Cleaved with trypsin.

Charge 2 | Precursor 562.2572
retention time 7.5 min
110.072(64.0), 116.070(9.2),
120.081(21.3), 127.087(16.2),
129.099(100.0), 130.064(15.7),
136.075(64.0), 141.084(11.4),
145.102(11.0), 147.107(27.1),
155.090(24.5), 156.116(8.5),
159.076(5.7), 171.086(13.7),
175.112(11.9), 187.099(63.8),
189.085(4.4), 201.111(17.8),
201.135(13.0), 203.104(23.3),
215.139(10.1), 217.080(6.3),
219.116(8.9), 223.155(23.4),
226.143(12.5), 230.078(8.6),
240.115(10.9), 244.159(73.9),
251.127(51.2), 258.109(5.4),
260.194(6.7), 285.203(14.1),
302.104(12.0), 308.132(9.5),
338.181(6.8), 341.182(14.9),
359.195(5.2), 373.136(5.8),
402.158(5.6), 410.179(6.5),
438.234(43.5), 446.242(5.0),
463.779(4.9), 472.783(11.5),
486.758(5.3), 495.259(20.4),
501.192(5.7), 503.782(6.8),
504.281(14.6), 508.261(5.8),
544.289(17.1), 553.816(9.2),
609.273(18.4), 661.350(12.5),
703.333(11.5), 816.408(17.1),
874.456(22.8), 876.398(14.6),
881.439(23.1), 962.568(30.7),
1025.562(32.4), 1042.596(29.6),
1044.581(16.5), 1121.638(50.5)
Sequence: DGEAGAQGPPGPA, 75%
Labelled peaks: b3 at 302.104; y4 at 341.182; b4 at 373.136; y5 at 438.234; y6 at 495.259; b6 at 501.192